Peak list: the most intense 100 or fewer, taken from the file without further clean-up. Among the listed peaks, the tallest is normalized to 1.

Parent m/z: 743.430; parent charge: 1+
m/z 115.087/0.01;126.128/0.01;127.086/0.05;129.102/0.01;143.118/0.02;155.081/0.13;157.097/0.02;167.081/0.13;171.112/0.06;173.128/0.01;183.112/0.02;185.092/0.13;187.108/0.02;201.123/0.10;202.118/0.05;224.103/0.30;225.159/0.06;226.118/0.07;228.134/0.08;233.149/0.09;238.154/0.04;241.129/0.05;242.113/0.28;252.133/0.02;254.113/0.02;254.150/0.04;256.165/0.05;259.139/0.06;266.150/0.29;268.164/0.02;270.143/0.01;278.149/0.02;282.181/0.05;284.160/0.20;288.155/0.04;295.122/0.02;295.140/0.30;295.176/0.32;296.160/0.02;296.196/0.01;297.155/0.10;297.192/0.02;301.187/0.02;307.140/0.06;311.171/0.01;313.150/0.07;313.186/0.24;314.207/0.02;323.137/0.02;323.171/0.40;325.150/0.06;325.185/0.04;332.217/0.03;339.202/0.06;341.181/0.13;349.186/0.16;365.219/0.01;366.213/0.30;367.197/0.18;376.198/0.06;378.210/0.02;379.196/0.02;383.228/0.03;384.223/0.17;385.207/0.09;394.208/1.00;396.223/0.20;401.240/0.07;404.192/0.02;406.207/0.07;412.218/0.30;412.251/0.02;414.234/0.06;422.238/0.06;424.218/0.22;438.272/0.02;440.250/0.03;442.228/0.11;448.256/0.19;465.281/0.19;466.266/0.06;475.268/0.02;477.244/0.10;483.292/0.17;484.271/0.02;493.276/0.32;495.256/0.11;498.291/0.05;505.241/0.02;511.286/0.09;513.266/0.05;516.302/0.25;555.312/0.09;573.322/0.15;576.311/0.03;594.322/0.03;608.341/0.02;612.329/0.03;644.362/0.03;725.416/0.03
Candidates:
- VAGPSVTL (prob. 99%)
Modifications: none
Calculated monoisotopic mass: 742.4225 Da
Bonds covered: 7 of 7
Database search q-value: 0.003
Order not shown by the fragments: none
Peak assignments:
y_2	233.149
y_3	332.217
y_5	516.302
y_6	573.322
y_7	644.362
b_2	171.112
b_3	228.134
b_4	325.185
b_5	412.218
b_6	511.286
b_7	612.329
y_3-H2O	314.207
y_4-H2O	401.240
y_5-H2O	498.291
y_6-H2O	555.312
b_5-H2O	394.208
b_6-H2O	493.276
b_7-H2O	594.322
a_2	143.118
a_4	297.192
a_5	384.223
a_6	483.292
prec-H2O	725.416
int(GPS-H2O)	224.103
int(AGP)	226.118
int(GPS)	242.113
int(PSV-H2O)	266.150
int(SVT-H2O)	270.143
int(PSV)	284.160
int(SVT)	288.155
int(AGPS)	313.150
int(GPSV)	341.181
int(PSVT)	385.207

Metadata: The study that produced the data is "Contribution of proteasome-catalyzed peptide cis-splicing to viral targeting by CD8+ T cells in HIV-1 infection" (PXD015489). Sample organism: Homo sapiens. Sample conditions: strain: CD4.221 HLA-C*03:03 transfectant; material: B cell line cells; treatment: HIV-1 NL4-3 infection; extract: HLA class I-bound peptides (W6/32 immunoprecipitation). No digest: the peptides were measured without adding a protease. Recorded on Orbitrap Fusion Lumos.